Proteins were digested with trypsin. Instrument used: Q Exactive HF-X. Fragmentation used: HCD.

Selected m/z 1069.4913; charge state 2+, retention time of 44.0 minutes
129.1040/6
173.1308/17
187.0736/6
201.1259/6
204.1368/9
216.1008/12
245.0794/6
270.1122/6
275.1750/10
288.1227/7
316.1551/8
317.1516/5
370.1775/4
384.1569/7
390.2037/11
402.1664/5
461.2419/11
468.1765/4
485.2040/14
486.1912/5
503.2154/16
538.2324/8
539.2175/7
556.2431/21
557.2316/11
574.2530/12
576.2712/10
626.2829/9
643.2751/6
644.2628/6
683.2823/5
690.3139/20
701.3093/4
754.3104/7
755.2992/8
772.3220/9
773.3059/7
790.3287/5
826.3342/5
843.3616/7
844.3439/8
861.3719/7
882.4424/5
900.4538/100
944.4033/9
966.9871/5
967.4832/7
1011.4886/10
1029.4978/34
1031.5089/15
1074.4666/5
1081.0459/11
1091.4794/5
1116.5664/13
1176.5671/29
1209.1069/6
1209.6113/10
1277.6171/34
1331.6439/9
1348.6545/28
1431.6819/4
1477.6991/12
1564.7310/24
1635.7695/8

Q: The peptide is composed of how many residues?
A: The peptide has 21 residues.

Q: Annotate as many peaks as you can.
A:
204.14  y2+
275.18  y3+
390.20  y4+
461.24  y5+
576.27  y6+
690.31  y7+
900.45  y9+
1029.50  y10+
1176.57  y11+
1277.62  y12+
1348.65  y13+
1477.70  y14+
1564.73  y15+
1635.77  y16+
187.07  b2+
288.12  b3+
402.17  b4+
503.22  b5+
574.25  b6+
790.33  b8+
861.37  b9+
129.10  y1-H2O+
882.44  y9-H2O+
1011.49  y10-H2O+
270.11  b3-H2O+
384.16  b4-H2O+
485.20  b5-H2O+
486.19  b5-NH3+
556.24  b6-H2O+
557.23  b6-NH3+
643.28  b7-H2O+
644.26  b7-NH3+
772.32  b8-H2O+
773.31  b8-NH3+
843.36  b9-H2O+
844.34  b9-NH3+
944.40  b10-H2O+
1091.48  b11-H2O+
216.10  TN internal
317.15  TNT internal
626.28  PINDAD internal

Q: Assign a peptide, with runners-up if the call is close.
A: DATNTASEATFEPINDADAGK, probability 0.99